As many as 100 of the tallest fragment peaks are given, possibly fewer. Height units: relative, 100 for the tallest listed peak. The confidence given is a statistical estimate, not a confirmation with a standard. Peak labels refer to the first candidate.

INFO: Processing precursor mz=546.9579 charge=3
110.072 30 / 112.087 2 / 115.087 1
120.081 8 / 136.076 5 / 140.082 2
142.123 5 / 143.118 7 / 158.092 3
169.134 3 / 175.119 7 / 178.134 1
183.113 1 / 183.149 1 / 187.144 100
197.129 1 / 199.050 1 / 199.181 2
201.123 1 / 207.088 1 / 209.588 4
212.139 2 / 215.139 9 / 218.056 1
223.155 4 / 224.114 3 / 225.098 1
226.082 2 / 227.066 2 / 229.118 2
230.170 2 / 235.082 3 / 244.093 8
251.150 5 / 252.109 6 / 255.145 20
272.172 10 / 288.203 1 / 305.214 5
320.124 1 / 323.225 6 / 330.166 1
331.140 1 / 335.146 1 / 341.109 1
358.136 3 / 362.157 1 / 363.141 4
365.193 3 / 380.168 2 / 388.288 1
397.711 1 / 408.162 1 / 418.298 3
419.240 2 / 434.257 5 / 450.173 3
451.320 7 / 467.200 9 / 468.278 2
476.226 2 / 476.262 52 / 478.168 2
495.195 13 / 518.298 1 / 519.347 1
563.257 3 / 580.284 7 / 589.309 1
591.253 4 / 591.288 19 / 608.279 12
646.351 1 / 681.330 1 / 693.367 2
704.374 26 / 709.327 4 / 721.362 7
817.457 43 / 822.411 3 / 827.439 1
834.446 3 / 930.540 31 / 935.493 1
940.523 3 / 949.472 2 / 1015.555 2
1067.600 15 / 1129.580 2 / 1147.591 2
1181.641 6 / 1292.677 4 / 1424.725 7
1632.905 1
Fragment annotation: 175.119 y1 +R, 272.172 y2 +P, 419.240 y3 +F, 476.262 y4 +G, 591.288 y5 +D, 704.374 y6 +L, 817.457 y7 +L, 930.540 y8 +L, 1067.600 y9 +H, 1181.641 y10 +N, 1424.725 y12 +DQ, 215.139 b2 +TL, 330.166 b3 +D, 709.327 b6 +QNH, 822.411 b7 +L, 935.493 b8 +L, 158.092 y1-NH3, 255.145 y2-NH3, 1292.677 y11-NH3, 646.351 y11-H2O²⁺, 197.129 b2-H2O, 187.144 a2, 681.330 a6, 201.123 internal LD-CO, 223.155 internal HL-CO, 224.114 internal NH-CO, 229.118 internal LD, 244.093 internal DQ, 251.150 internal HL, 252.109 internal NH, 320.124 internal DGF, 358.136 internal DQN, 365.193 internal NHL, 380.168 internal QNH, 495.195 internal DQNH, 110.072 H immonium, 112.087 R-NH3 immonium, 120.081 F immonium
Proposed peptide: TLDQNHLLLDGFPR - 99%
PTMs: none; Calculated monoisotopic mass: 1637.8526 Da; Intensity explained: 74%; Organism: Python bivittatus; Neutral mass: 1637.852 Da; Order not fixed by the main ion series: T1-L2

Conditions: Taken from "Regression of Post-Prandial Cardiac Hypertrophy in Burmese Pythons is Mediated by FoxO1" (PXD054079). The sample was taken from Python bivittatus. Experimental condition: material: heart ventricle tissue; mixed: pooled feeding timepoints (TMT multiplex). Enzyme used for proteolysis: trypsin. MS used: Q Exactive HF-X. These are deconvoluted peaks, so an ion of higher charge, the precursor included, can appear at its 1+ m/z.